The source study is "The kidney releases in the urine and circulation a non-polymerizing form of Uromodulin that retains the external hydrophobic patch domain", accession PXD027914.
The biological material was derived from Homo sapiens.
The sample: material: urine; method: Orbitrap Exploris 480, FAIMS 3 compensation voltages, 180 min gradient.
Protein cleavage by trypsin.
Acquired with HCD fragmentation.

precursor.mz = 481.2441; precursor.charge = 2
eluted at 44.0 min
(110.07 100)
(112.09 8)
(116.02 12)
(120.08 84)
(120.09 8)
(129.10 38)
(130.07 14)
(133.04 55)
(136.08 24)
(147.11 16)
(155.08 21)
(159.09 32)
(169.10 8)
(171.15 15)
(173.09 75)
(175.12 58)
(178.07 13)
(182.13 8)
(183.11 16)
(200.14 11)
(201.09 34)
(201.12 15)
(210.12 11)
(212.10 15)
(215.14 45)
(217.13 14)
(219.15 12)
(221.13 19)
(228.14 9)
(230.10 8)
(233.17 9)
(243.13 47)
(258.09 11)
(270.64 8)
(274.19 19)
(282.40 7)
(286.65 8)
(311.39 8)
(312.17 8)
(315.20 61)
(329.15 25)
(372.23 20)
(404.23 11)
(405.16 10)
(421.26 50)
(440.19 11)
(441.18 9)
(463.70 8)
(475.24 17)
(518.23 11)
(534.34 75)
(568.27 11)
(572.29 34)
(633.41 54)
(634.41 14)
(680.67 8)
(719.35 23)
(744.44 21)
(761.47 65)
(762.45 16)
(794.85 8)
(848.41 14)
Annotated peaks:
- y1, 147.11
- y3, 315.20
- y4, 475.24
- y5, 572.29
- y5++, 286.65
- y6, 719.35
- y7, 848.41
- b2, 243.13
- y1-H2O, 129.10
- y2-H2O, 200.14
- y2-NH3, 201.12
- a2, 215.14
- int(FPC(cam)), 405.16
- immonium F, 120.08
- immonium C(cam), 133.04
Peptide: IEFPC(cam)PAK 99%
Calculated mass: 960.4739 Da
Error: -0.3 ppm
Share of listed intensity explained: 32%
Cleavages seen: 6 of 7
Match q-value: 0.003
From protein: Hemicentin-1 (HMCN1, Q96RW7)
Location: 1284-1291
Neutral mass: 960.474 Da
Order taken from the database: P6-A7